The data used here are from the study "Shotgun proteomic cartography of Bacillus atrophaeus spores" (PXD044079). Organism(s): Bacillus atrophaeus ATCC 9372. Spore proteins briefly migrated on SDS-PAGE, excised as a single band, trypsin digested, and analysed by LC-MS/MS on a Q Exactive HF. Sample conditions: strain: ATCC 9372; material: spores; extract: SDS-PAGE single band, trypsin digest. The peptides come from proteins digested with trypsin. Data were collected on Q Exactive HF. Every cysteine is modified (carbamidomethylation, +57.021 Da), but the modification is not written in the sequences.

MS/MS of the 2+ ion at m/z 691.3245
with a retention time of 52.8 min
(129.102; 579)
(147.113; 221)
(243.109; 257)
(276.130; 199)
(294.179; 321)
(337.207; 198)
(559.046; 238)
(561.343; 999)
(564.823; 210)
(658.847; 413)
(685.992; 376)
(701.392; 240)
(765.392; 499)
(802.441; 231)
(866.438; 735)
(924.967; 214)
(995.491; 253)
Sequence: GSNQETGM[Oxidation]PGLFK
How sure: very high, 99%
Close rivals: none close
Formula: C58H92N16O21S
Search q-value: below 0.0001
Taxon: Bacillus atrophaeus
Precursor neutral mass: 1380.634 Da
Order not fixed by the main ion series: G1-Q4, G7-M8, P9-L11
Peak annotations: y5 = 561.34 | y8 = 866.44 | y1-H2O = 129.10 | y7 = 765.39 | y2 = 294.18 | int(NQ) = 243.11 | y9 = 995.49 | y8-CH4SO = 802.44 | y1 = 147.11